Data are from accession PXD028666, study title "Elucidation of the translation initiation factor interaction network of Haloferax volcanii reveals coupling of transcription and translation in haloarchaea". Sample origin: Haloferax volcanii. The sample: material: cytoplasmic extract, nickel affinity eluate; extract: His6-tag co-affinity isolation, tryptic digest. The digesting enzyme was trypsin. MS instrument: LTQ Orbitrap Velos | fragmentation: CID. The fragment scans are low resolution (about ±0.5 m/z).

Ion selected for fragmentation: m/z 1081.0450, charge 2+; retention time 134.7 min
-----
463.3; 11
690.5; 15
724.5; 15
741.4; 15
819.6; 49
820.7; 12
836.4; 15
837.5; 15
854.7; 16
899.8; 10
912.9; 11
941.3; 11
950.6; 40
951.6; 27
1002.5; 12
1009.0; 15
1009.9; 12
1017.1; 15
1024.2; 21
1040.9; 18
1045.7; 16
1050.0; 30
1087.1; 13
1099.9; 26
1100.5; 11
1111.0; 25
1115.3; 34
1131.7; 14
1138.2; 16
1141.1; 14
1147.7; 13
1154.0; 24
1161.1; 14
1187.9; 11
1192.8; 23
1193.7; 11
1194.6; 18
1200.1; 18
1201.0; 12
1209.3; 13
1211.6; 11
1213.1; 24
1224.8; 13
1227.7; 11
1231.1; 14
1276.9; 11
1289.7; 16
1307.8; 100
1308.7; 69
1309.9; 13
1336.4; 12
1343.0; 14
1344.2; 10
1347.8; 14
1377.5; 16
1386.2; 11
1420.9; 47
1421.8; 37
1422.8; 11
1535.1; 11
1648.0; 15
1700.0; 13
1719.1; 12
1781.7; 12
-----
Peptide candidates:
1. IAEEANLIDELMENISTGAK [90%]
Chemical formula: C91H153N23O35S
Calculated mass: 2160.0620 Da
Error: +6.2 ppm
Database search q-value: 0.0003
Interpreted peaks:
y5: 463.3
y7: 690.5
b7-NH3: 724.5
b7: 741.4
y8: 819.6
y8 isotope: 820.7
b8-NH3: 837.5
b8: 854.7
y9: 950.6
y10-H2O: 1045.7
y11: 1192.8
y12: 1307.8
y12 isotope: 1308.7
b12: 1343.0
y13: 1420.9
y13 isotope: 1421.8
y15: 1648.0
y16: 1719.1